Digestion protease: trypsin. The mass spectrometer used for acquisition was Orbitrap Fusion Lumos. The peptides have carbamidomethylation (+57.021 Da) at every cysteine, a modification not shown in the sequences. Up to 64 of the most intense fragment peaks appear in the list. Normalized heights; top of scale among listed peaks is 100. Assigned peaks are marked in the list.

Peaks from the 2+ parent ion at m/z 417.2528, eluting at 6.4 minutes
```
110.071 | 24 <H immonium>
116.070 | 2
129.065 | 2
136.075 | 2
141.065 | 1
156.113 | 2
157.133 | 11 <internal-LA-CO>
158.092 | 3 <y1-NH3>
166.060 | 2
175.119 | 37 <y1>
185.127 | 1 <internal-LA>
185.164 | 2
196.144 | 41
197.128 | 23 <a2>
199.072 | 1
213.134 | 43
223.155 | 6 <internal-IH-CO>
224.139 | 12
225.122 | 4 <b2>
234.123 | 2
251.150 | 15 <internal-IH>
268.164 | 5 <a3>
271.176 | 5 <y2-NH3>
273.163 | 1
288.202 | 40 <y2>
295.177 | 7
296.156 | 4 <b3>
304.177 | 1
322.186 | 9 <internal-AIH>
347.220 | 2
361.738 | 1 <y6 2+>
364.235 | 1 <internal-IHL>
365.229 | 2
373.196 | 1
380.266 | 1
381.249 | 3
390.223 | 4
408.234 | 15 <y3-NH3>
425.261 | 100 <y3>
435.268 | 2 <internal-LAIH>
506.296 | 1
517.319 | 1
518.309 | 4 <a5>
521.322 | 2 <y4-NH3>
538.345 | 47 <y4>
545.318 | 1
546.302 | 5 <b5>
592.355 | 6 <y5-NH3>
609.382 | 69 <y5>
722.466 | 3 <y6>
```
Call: [-17.0265]-QLAIHLR
ID confidence: 0.80
Also possible: [-17.0265]-QLALHLR - 0.20
Neutral mass: 832.491 Da